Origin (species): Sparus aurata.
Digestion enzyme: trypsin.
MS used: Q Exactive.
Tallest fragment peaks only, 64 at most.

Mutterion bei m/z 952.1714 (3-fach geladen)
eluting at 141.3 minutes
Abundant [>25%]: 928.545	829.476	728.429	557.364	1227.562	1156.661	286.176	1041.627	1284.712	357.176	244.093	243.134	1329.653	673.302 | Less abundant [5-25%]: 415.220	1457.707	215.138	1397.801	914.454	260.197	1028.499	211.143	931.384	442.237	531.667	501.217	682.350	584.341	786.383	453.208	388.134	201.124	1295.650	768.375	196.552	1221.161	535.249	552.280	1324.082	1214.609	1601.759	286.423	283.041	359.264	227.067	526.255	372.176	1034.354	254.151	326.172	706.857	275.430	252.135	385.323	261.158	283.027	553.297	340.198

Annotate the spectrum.
928.545 → y9+
829.476 → y8+
728.429 → y7+
557.364 → y5+
1156.661 → y11+
286.176 → b3+
1041.627 → y10+
1284.712 → y12+
357.176 → int. EIN
244.093 → int. DQ
243.134 → int. LE
1329.653 → b12+
673.302 → b6+
415.220 → b4+
1457.707 → b13+
215.138 → int. LE-CO
1397.801 → y13+
260.197 → y2+
501.217 → int. LEEE
786.383 → b7+
388.134 → int. EEE
201.124 → int. VT
768.375 → b7-H2O+
359.264 → y3+
526.255 → b5-H2O+
372.176 → int. LEE

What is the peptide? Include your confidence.
  TALEEEINSKVDQIQDIVTGNPTVIK, probability 0.98

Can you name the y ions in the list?
y2, y3, y5, y7, y8, y9, y10, y11, y12 and y13.

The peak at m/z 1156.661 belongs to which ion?
m/z 1156.661 corresponds to y11+, i.e. the last 11 residues (DIVTGNPTVIK), charge 1+.